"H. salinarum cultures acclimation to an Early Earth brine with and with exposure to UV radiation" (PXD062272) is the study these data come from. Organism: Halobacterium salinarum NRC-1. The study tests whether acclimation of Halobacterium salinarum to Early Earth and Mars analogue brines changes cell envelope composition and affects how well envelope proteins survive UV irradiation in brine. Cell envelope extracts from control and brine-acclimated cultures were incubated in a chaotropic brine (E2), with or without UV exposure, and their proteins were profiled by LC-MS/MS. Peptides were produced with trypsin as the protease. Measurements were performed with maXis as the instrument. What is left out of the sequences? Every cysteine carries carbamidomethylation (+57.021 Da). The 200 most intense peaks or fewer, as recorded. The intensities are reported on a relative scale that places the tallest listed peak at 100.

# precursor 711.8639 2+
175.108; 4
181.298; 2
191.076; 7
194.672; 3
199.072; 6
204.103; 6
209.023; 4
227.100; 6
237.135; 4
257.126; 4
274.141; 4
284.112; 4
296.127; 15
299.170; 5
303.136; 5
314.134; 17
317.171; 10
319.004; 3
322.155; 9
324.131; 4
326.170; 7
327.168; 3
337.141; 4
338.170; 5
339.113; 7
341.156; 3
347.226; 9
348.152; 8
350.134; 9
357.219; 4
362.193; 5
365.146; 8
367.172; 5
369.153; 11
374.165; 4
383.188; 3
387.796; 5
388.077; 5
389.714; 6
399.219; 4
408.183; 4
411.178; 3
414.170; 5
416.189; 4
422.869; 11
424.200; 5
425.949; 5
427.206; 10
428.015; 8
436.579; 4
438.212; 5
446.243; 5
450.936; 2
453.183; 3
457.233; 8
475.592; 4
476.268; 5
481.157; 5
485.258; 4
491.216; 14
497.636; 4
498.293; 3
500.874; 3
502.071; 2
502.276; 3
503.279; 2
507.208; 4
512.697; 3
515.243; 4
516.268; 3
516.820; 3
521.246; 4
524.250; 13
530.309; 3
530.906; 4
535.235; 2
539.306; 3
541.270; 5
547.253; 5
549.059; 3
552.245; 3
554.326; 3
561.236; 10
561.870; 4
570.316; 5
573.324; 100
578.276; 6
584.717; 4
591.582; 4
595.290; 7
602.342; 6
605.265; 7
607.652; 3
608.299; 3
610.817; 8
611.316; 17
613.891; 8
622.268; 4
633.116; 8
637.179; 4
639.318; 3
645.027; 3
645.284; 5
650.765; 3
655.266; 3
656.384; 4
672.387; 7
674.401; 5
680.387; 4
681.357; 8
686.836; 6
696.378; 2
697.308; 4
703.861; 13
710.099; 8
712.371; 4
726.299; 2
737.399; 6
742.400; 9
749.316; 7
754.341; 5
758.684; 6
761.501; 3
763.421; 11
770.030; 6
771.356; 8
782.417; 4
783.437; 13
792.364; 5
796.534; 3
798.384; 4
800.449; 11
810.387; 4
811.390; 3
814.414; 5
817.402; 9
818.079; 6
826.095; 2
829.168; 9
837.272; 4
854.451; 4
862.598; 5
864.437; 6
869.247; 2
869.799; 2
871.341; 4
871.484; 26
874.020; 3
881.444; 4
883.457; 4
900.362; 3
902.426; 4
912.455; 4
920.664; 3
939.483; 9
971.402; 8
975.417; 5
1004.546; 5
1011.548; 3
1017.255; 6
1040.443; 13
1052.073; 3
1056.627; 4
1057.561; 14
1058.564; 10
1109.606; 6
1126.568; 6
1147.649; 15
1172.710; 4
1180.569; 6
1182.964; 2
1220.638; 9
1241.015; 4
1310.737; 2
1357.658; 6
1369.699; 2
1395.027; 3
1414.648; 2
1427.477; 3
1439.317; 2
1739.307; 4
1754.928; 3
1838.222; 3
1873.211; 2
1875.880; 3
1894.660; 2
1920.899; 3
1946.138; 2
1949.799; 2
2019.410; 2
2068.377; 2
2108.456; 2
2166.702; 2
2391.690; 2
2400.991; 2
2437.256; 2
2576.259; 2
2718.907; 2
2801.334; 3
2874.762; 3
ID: TTYWAQVPESLK
Confidence in the match: 99%
Molecular formula: C66H99N15O20
Calculated monoisotopic mass: 1421.7191 Da
Error: -4.1 ppm
Backbone bonds with an ion: 8 of 11
Precursor neutral mass: 1421.713 Da
Ions assigned:
y3+ +SLK: 347.226
y4+ +E: 476.268
y5+ +P: 573.324
y6+ +V: 672.387
y7+ +Q: 800.449
y8+ +A: 871.484
y9+ +W: 1057.561
y10+ +Y: 1220.638
y10++: 610.817
b4+: 552.245
y8-NH3+: 854.451
b3-H2O+: 348.152
b5-H2O+: 605.265
a2+: 175.108
a3+: 338.170
a4+: 524.250
int AQV: 299.170
int PES: 314.134
int VPE: 326.170
y9+ 13C: 1058.564